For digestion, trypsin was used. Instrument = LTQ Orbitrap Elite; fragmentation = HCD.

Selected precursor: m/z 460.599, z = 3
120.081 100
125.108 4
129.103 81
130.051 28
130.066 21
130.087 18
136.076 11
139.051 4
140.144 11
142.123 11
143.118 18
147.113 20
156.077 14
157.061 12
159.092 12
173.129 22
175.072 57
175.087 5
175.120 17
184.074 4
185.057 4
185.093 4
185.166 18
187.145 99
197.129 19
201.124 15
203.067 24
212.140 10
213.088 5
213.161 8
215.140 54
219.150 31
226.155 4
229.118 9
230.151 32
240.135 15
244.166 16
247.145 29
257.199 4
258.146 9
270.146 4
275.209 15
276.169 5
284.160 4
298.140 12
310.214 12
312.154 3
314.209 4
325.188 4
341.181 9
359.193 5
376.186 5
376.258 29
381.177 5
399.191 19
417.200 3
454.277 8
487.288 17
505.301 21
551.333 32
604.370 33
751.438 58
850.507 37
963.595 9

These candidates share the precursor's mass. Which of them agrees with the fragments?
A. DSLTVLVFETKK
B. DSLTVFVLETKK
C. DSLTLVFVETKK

The peptide is DSLTLVFVETKK (C). Series b and y, matched ions: 8 for A, 7 for B and 10 for C.

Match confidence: 99%
Marked peaks:
- imm(F), 120.081
- y1-H2O, 129.103
- y6, 751.438
- a2, 175.072
- y7, 850.507
- y5, 604.370
- y3, 376.258
- b2, 203.067
- y4, 505.301
- y1, 147.113
- b4-H2O, 399.191
- y1-NH3, 130.087
- y4-H2O, 487.288
- y2, 275.209
- b3-H2O, 298.140
- y8, 963.595
- ETK-H2O internal, 341.181
- FVE internal, 376.186
- ETK internal, 359.193
- TLV internal, 314.209
- b2-H2O, 185.057
- y2-H2O, 257.199
- b4, 417.200